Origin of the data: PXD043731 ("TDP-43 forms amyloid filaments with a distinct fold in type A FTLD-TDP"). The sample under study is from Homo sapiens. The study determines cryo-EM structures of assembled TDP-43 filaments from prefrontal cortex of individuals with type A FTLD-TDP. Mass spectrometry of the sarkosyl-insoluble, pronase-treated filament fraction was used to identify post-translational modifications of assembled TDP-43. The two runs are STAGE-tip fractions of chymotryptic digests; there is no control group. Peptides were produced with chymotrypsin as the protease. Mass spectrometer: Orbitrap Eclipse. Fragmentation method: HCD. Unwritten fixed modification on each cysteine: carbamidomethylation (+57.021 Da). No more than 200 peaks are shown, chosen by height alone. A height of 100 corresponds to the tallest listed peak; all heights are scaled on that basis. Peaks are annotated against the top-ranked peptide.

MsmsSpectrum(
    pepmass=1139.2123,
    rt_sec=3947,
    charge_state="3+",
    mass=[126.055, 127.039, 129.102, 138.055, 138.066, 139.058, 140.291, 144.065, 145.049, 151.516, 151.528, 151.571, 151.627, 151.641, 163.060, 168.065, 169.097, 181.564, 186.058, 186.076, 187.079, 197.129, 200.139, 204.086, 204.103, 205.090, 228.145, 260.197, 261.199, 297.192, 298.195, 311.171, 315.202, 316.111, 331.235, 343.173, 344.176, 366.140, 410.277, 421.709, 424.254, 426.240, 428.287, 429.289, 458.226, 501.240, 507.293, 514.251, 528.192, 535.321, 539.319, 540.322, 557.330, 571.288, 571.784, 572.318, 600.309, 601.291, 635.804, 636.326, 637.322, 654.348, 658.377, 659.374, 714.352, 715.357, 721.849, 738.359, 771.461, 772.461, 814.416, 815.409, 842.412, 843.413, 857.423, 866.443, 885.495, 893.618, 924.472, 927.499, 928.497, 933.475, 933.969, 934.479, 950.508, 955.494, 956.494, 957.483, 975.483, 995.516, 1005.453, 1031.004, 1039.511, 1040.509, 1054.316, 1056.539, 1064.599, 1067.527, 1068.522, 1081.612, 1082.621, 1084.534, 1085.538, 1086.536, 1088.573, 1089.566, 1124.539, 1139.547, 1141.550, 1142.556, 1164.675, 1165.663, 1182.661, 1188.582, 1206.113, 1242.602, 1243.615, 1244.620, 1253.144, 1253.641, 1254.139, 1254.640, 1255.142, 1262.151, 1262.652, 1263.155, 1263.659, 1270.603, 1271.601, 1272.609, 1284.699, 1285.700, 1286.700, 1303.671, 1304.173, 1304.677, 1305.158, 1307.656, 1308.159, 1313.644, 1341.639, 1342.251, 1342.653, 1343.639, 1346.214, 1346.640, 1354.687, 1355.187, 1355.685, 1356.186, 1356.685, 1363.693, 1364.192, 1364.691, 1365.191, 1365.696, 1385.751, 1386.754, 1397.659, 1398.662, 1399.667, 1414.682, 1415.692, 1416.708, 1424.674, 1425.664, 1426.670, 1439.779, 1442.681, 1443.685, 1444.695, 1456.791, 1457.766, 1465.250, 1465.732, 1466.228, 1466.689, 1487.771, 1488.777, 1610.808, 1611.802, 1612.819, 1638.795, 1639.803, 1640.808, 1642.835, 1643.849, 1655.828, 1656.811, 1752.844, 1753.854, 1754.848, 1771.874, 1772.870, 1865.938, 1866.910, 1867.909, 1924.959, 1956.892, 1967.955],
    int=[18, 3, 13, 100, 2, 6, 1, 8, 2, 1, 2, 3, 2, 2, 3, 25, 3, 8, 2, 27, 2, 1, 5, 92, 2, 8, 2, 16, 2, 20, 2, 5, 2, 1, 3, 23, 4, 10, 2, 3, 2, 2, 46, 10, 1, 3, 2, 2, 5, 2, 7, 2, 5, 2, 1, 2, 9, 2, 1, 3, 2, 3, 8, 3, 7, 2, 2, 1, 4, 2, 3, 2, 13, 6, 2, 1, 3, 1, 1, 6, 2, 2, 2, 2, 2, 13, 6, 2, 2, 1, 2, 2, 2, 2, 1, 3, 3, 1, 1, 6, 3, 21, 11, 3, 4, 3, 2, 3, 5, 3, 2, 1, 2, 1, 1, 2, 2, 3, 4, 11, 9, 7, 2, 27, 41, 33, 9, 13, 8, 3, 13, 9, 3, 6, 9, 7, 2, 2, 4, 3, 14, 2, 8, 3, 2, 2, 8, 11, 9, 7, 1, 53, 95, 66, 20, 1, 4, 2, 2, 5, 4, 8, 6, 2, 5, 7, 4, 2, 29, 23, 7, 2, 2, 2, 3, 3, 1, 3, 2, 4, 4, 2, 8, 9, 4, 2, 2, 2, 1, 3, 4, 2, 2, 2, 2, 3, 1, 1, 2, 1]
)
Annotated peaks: 138.06 oxonium HexNAc fragment, 139.06 oxonium HexNAc fragment 13C, 144.07 oxonium HexNAc fragment, 168.07 oxonium HexNAc-2H2O, 169.10 int. PA, 186.08 oxonium HexNAc-H2O, 187.08 oxonium HexNAc-H2O 13C, 197.13 int. PV, 200.14 int. AK, 204.09 oxonium HexNAc, 205.09 oxonium HexNAc 13C, 228.15 b2, 260.20 y2, 261.20 y2 13C, 297.19 int. PAK, 298.20 int. PAK 13C, 311.17 int. PVN, 316.11 int. EGE, 331.24 y3, 343.17 b3, 344.18 b3 13C, 366.14 oxonium HexHexNAc, 410.28 y4-H2O, 421.71 b8²⁺, 424.25 int. PVNL, 428.29 y4, 429.29 y4 13C, 458.23 int. NLTE, 501.24 b5, 528.19 oxonium Hex2HexNAc, 539.32 y5-H2O, 540.32 y5-H2O 13C, 557.33 y5, 572.32 a6, 600.31 b6, 654.35 int. PVNLTE, 658.38 y6, 714.35 b7, 715.36 b7 13C, 721.85 b14²⁺, 771.46 y7, 772.46 y7 13C, 814.42 a8, 842.41 b8, 843.41 b8 13C, 885.50 y8, 927.50 a9, 928.50 a9 13C, 933.48 b18²⁺, 933.97 b18²⁺ 13C, 934.48 b18²⁺ 13C2, 955.49 b9, 956.49 b9 13C, 975.48 b19-NH3²⁺, 1056.54 a10, 1064.60 y10-NH3, 1084.53 b10, 1085.54 b10 13C, 1086.54 b10 13C2, 1141.55 b11, 1142.56 b11 13C, 1242.60 a12, 1243.62 a12 13C, 1262.15 Y0²⁺, 1262.65 Y0²⁺ 13C, 1263.16 Y0²⁺ 13C2, 1263.66 Y0²⁺ 13C3, 1270.60 b12, 1271.60 b12 13C, 1272.61 b12 13C2, 1313.64 a13, 1341.64 b13, 1342.65 b13 13C, 1363.69 Y1²⁺, 1364.19 Y1²⁺ 13C, 1364.69 Y1²⁺ 13C2, 1365.19 Y1²⁺ 13C3, 1414.68 a14, 1415.69 a14 13C, 1424.67 b14-H2O, 1425.66 b14-NH3, 1426.67 b14-NH3 13C, 1442.68 b14, 1443.69 b14 13C, 1444.70 b14 13C2, 1610.81 a16, 1611.80 a16 13C, 1638.80 b16, 1639.80 b16 13C, 1640.81 b16 13C2, 1752.84 b17, 1753.85 b17 13C, 1754.85 b17 13C2, 1865.94 b18
Interpretation: RADGTVNQIEGEATPVN[+892.3172]LTEPAKL
P(correct): 90%
Alternatives: none
Modified residues: an N-glycan of composition HexNAc2Hex3 on N17; Elemental formula: C141H235N33O64; Calculated monoisotopic mass: 3414.6149 Da; Share of listed intensity explained: 77%; Bond coverage: 19 of 23; Observed mass: 3414.615 Da